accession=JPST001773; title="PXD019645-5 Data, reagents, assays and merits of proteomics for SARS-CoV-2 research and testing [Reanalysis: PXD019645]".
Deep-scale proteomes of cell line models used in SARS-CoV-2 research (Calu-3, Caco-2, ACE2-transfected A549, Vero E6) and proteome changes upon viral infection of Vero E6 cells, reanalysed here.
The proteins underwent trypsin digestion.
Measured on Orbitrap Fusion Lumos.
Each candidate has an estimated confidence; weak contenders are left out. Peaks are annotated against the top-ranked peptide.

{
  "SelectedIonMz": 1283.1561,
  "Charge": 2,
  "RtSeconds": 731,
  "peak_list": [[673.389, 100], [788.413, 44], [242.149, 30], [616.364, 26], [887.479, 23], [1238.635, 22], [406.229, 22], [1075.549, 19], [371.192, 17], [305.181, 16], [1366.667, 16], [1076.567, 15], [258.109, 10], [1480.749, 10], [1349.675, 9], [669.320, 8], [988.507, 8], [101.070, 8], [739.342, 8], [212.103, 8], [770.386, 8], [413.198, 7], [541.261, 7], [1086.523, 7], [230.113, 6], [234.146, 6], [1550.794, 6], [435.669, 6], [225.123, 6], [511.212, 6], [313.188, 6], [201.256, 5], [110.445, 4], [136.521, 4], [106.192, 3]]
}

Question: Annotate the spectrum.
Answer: [(234.146, "y2 +SK"), (305.181, "y3 +A"), (406.229, "y4 +T"), (616.364, "y6 +PL"), (673.389, "y7 +G"), (788.413, "y8 +D"), (887.479, "y9 +V"), (1075.549, "y11 +ST"), (1238.635, "y12 +Y"), (1366.667, "y13 +Q"), (1550.794, "y15 +AL"), (242.149, "b2 +LQ"), (371.192, "b3 +E"), (1086.523, "b10"), (1349.675, "y13-NH3"), (225.123, "b2-NH3"), (541.261, "b5-H2O"), (669.320, "b6-H2O"), (212.103, "TQ-H2O internal"), (230.113, "TQ internal"), (258.109, "QE internal"), (313.188, "QAL internal"), (101.070, "Q immonium")]

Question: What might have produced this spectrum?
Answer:
#1 LQESTQTVQALQYSTVDGPLTASK (99%)

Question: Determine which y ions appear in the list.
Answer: y2, y3, y4, y6, y7, y8, y9, y11, y12, y13 and y15.

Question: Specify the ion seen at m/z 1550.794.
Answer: m/z 1550.794 is assigned as y15, that is, the last 15 residues (ALQYSTVDGPLTASK), charge 1+.